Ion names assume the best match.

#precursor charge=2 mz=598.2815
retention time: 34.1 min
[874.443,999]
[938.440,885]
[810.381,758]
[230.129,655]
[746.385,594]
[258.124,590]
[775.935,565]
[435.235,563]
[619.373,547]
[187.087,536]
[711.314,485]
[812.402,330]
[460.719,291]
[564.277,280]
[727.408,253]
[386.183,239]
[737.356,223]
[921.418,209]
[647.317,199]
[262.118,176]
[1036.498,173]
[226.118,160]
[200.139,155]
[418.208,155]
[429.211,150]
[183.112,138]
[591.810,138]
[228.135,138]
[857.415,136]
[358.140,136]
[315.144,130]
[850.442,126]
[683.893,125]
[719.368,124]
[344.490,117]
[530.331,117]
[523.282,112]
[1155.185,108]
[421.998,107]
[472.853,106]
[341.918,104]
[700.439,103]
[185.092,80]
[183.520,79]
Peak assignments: y(3) +PYR (435.235), y(4) +E (564.277), y(5) +M(ox) (711.314), y(6) +V (810.381), y(7) +Q (938.440), b(2) +AW (258.124), b(3) +Q (386.183), y(3)-NH3 (418.208), y(5)-CH4SO (647.317), y(6)-CH4SO (746.385), y(7)-CH4SO (874.443), y(7)-NH3 (921.418), y(7)-H2O^2 (460.719), a(2) (230.129), internal QV-CO (200.139), internal QV (228.135), internal WQ (315.144)
Candidate sequences:
* AWQVM(ox)EPYR (confidence 99%)
Formula: C54H78N14O15S
Calculated mass: 1194.5492 Da
Mass error: -0.6 ppm
Intensity explained: 59%
Species: Chlorobaculum tepidum
Neutral mass: 1194.548 Da
Stretches of unproven order: A1-W2, P7-R9

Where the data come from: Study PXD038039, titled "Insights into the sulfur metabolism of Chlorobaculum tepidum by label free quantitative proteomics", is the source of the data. The sample was obtained from Chlorobaculum tepidum TLS. Recorded for this sample: material: extracellular sulfur globules; time: 20 hours post incubation. The proteins were cleaved with trypsin. The fragmentation method was HCD.